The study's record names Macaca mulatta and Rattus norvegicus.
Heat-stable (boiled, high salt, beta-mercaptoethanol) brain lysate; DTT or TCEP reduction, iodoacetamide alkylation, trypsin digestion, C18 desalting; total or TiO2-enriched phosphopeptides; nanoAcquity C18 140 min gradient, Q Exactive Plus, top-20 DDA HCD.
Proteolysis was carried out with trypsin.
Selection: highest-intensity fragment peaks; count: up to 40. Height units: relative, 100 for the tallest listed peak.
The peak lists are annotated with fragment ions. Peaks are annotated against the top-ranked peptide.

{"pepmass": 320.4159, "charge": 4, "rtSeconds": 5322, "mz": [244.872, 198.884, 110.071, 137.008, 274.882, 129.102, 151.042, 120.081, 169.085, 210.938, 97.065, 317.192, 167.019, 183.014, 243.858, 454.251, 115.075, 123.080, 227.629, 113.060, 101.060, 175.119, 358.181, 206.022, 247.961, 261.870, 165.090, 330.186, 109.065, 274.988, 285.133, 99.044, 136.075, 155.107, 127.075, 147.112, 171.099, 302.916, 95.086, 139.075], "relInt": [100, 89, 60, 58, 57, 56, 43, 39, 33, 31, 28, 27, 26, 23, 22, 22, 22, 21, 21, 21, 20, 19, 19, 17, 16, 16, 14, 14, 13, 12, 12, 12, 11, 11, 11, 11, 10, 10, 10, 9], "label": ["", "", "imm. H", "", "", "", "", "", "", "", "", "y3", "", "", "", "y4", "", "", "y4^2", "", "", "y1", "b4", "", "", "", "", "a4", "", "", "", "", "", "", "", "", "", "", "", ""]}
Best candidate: RGSGKDSHHAAR (confidence 90%)
Mods: none; Formula: C50H83N23O17; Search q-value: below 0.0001; Measured neutral mass: 1277.634 Da